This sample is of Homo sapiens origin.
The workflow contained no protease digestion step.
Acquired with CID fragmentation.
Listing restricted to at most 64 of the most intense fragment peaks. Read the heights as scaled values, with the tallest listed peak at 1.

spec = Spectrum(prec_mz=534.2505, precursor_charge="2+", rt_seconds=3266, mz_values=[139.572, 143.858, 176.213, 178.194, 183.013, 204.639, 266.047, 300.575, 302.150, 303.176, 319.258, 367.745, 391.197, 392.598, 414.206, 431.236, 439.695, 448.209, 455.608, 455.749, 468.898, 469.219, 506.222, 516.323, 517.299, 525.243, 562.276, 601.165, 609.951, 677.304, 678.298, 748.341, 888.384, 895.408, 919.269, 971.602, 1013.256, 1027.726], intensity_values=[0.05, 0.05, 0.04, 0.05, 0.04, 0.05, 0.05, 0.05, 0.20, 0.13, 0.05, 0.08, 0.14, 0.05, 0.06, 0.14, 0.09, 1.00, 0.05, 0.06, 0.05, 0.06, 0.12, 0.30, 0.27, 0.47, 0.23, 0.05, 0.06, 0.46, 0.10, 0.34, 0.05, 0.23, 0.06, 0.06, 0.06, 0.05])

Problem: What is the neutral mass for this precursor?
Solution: 1066.486 Da, where the mass equals 2 times (m/z − 1.00728).

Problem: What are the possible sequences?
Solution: ATFADMQQR (high, 99%)

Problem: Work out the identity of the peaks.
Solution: 302.150 b3-H2O+; 303.176 y2+; 391.197 b4+; 414.206 y3-NH3+; 431.236 y3+; 439.695 y7-NH3++; 448.209 y7++; 506.222 b5+; 525.243 p-H2O++; 562.276 y4+; 677.304 y5+; 748.341 y6+; 895.408 y7+

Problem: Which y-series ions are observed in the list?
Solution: y2, y3, y4, y5, y6 and y7.